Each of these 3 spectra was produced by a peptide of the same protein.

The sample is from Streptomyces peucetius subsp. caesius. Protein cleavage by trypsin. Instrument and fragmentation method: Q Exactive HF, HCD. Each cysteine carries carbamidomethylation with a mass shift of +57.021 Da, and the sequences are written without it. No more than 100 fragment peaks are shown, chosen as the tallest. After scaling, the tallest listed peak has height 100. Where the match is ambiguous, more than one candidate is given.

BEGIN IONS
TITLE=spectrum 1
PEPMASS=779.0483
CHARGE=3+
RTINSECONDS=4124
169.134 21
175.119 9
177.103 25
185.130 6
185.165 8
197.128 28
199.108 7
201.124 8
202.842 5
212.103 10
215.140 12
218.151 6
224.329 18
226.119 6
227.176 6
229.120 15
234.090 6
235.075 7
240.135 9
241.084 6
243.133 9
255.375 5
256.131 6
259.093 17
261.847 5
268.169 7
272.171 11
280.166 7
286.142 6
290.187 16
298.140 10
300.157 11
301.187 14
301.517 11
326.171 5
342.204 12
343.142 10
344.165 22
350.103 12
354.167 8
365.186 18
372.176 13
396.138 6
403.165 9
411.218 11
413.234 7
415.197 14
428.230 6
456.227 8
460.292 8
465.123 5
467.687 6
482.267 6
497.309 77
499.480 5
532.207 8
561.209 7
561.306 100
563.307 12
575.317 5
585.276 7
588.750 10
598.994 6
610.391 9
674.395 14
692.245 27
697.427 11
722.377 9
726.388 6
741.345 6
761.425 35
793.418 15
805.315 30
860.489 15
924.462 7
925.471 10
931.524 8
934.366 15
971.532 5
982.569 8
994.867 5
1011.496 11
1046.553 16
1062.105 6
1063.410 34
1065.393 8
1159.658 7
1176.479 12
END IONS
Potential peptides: {"M(ox)SDPNMIEEIIDAVSIPVM(ox)AK": 0.98}
Peaks accounted for: y5 at 561.306 | y5-CH4SO at 497.309 | y7 at 761.425 | b9 at 1063.410 | b7 at 805.315 | b6 at 692.245 | int(PVM(ox)) at 344.165 | y3 at 365.186 | y10 at 1046.553 | y8 at 860.489 | b8 at 934.366 | y3-CH4SO at 301.187 | y6 at 674.395 | int(IEE) at 372.176 | b3 at 350.103 | int(IID) at 342.204 | b10 at 1176.479 | int(IDA) at 300.157 | y7-CH4SO at 697.427 | int(PNM) at 343.142 | y6-CH4SO at 610.391 | y9 at 931.524 | int(PNMI) at 456.227 | y2-NH3 at 201.124 | int(IEE-H2O) at 354.167 | b2 at 235.075 | int(PNMIE) at 585.276 | y11 at 1159.658 | int(DAV) at 286.142 | y2 at 218.151

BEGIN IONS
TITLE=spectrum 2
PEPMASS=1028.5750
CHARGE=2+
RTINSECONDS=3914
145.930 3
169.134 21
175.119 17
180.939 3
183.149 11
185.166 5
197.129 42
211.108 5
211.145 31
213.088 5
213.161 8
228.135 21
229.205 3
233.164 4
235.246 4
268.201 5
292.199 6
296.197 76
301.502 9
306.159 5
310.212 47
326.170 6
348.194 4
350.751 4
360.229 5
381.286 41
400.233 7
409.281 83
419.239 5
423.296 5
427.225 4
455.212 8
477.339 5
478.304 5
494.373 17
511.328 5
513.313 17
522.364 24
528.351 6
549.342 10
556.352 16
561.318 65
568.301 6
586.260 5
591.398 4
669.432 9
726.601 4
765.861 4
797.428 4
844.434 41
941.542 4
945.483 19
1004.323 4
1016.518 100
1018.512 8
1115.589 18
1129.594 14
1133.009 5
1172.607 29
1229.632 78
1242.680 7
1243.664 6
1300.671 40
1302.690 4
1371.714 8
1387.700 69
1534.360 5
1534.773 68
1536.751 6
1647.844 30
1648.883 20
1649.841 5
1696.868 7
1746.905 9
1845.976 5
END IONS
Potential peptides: {"LPVVLFSAGGVATPADAALMR": 0.90}
Peaks accounted for: y10 at 1016.518 | b4 at 409.281 | y13 at 1229.632 | int(PVV) at 296.197 | y15 at 1387.700 | y16 at 1534.773 | y5 at 561.318 | b3 at 310.212 | int(PV) at 197.129 | y8 at 844.434 | a4 at 381.286 | y14 at 1300.671 | b2 at 211.145 | y17 at 1647.844 | y12 at 1172.607 | b5 at 522.364 | int(PV-CO) at 169.134 | int(GVA) at 228.135 | y9 at 945.483 | y11 at 1115.589 | a5 at 494.373 | y1 at 175.119 | int(PVVLF) at 556.352 | a2 at 183.149 | b6 at 669.432 | y18 at 1746.905 | int(VL) at 213.161 | b3-H2O at 292.199 | y3 at 419.239 | int(VLF) at 360.229 | y19 at 1845.976 | y2 at 306.159 | int(VL-CO) at 185.166 | b10 at 941.542 | int(LFS) at 348.194

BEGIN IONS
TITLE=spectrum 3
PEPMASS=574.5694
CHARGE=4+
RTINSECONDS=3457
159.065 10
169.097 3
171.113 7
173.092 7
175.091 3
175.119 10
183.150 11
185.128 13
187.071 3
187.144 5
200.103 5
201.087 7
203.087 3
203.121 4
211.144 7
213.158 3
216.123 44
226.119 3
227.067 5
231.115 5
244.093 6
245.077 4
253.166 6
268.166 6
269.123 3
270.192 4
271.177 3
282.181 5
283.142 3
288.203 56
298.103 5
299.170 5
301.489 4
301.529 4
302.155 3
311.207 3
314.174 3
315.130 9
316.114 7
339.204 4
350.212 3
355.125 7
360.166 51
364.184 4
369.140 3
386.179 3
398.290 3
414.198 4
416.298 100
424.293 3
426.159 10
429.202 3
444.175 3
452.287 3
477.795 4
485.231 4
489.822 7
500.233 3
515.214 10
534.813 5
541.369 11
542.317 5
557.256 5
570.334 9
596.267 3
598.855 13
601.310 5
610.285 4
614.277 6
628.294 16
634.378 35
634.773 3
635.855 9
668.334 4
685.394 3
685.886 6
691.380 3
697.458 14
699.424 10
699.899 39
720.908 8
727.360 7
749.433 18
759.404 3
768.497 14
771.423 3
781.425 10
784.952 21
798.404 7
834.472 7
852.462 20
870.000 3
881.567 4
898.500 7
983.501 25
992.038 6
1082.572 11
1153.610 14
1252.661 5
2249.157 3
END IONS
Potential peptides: {"IAEDAGAVAVMALERVPADIRK": 0.99}
Peaks accounted for: y3 at 416.298 | y12++ at 699.899 | y11++ at 634.378 | y14++ at 784.952 | y13++ at 749.433 | b7 at 628.294 | y10++ at 598.855 | b2 at 185.128 | y21-H2O++ at 1082.572 | y6 at 699.424 | int(DAGA) at 315.130 | b8 at 727.360 | b9 at 798.404 | int(AED) at 316.114 | int(VPA) at 268.166 | int(DAG) at 244.093 | int(AGAV) at 299.170 | int(AED-H2O) at 298.103 | y9++ at 542.317 | int(AGA) at 200.103 | b6 at 557.256 | y8++ at 477.795 | b7-H2O at 610.285 | int(AVM) at 302.155 | y16++ at 870.000 | y6++ at 350.212 | y12-NH3++ at 691.380 | b3 at 314.174 | b4 at 429.202 | b5 at 500.233 | y3-H2O at 398.290

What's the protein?
Pyridoxal 5'-phosphate synthase subunit PdxS (pdxS, A0ABY6I5F9).

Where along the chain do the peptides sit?
IAEDAGAVAVMALERVPADIRK (41-62), MSDPNMIEEIIDAVSIPVMAK (69-89), LPVVLFSAGGVATPADAALMR (213-233).

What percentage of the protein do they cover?
Coverage = 64/302 residues = 21%.